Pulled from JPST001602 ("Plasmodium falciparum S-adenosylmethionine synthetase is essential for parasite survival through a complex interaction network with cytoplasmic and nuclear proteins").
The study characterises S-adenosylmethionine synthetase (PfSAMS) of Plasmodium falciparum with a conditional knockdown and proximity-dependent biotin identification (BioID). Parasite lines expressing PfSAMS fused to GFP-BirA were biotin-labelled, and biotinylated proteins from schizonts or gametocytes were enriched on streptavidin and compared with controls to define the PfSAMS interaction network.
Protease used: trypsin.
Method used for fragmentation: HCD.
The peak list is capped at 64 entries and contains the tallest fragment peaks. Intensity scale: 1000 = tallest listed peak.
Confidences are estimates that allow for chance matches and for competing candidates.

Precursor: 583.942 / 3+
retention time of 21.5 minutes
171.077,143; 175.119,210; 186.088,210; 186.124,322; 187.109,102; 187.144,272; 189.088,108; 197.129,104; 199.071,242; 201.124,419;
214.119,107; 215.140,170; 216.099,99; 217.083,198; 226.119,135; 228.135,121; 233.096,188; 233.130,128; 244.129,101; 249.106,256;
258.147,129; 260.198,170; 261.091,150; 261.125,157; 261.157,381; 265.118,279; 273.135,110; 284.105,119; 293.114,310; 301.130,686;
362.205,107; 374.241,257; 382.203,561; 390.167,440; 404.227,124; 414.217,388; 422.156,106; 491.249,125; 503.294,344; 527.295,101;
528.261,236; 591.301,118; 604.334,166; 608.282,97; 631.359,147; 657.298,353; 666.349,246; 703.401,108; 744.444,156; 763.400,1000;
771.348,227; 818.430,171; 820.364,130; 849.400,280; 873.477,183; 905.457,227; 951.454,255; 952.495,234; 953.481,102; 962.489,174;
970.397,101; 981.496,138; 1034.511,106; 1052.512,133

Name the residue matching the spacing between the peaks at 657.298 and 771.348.
Subtraction gives 114.050, which matches the residue mass of asparagine (N) (114.043).

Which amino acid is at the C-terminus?
K = lysine.

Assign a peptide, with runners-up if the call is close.
YHINENTDPYEINK, probability 99%

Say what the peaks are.
261.157 y2
374.241 y3
666.349 y5
763.400 y6
382.203 y6^2
301.130 b2
414.217 b3
528.261 b4
657.298 b5
771.348 b6
244.129 y2-NH3
970.397 b8-NH3
273.135 a2
390.167 int. PYE

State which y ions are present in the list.
y2, y3, y5 and y6.